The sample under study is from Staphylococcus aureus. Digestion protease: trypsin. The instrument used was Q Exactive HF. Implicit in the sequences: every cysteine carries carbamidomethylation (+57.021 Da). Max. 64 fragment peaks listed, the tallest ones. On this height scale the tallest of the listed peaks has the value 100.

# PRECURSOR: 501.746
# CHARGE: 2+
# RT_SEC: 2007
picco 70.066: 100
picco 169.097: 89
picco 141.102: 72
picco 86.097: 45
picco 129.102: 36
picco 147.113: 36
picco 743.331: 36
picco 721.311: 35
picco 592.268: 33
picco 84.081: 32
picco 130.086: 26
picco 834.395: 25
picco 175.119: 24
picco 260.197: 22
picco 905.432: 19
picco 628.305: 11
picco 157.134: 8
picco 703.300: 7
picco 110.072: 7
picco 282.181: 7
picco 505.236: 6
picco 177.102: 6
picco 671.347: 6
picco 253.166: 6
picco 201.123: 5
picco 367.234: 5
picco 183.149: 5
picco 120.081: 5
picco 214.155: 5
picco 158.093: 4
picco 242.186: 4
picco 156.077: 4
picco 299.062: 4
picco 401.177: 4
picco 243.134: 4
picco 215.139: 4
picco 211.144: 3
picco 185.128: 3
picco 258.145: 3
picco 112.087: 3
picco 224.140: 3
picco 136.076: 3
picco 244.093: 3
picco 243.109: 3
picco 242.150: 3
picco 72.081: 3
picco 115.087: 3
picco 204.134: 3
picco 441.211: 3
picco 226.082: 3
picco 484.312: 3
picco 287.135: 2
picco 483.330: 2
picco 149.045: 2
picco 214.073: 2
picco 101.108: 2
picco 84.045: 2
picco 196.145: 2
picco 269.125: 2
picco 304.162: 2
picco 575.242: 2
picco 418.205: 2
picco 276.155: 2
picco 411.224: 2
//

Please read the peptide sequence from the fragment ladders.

The uncharged mass of the precursor at m/z 501.746 (2+) is 1001.477 Da.

y series read C-terminus first; origin at water plus a proton (19.018):
y1 175.119: +156.101 = R
y2 304.162: +129.043 = E
y3 418.205: +114.043 = N
y4 505.236: +87.031 = S
y5 592.268: +87.032 = S
y6 721.311: +129.043 = E
y7 834.395: +113.084 = L/I
y8 905.432: +71.037 = A
Difference between MH+ and the last y ion: 97.05 = P

b series, reading in from the N-terminus, initial value a proton (1.007):
b2 169.097: +168.090 = a gap consistent with A + P
b3 282.181: +113.084 = L/I
b4 411.224: +129.043 = E

Calculated mass 1001.478 Da; matched peptide PAIESSNER. The ladders do not distinguish L from I.

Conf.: confident, 99%
Peak identities: 70.07 [imm. P] | 84.05 [imm. E-18] | 86.10 [imm. L/I] | 112.09 [imm. R-17] | 141.10 [a2] | 157.13 [internal AI-28] | 158.09 [y1-17] | 169.10 [b2] | 175.12 [y1] | 185.13 [internal AI] | 215.14 [internal IE-28] | 226.08 [internal NE-18] | 243.13 [internal IE] | 244.09 [internal NE] | 282.18 [b3] | 287.14 [y2-17] | 304.16 [y2] | 401.18 [y3-17] | 411.22 [b4] | 418.21 [y3] | 505.24 [y4] | 575.24 [y5-17] | 592.27 [y5] | 703.30 [y6-18] | 721.31 [y6] | 834.40 [y7] | 905.43 [y8]